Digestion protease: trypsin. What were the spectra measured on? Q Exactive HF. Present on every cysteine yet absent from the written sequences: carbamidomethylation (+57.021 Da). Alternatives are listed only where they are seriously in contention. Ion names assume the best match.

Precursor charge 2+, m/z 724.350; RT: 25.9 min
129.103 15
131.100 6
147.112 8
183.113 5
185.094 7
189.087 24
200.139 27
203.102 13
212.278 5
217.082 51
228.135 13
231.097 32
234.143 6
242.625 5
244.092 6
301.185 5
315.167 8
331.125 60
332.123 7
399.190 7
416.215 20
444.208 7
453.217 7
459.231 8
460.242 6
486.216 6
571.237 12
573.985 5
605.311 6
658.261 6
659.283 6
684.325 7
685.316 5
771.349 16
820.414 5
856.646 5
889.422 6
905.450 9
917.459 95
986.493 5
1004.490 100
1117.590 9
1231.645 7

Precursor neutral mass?
By the relation M = (m/z − 1.00728) × 2, M is 1446.685 Da.

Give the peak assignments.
{"y9": 1004.490, "y8": 917.459, "b3": 331.125, "b2": 217.082, "int NI-CO": 200.139, "a2": 189.087, "a4": 416.215, "y1-H2O": 129.103, "int NI": 228.135, "int PSQEE": 571.237, "y10": 1117.590, "y8²⁺": 459.231, "y1": 147.112, "int NIS": 315.167, "b4": 444.208, "int SP": 185.094, "y5": 605.311, "y2": 234.143, "int EN": 244.092, "y7": 820.414, "y9-H2O": 986.493}

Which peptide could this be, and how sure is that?
SENISPSQEELSK
Conf.: confident, 99%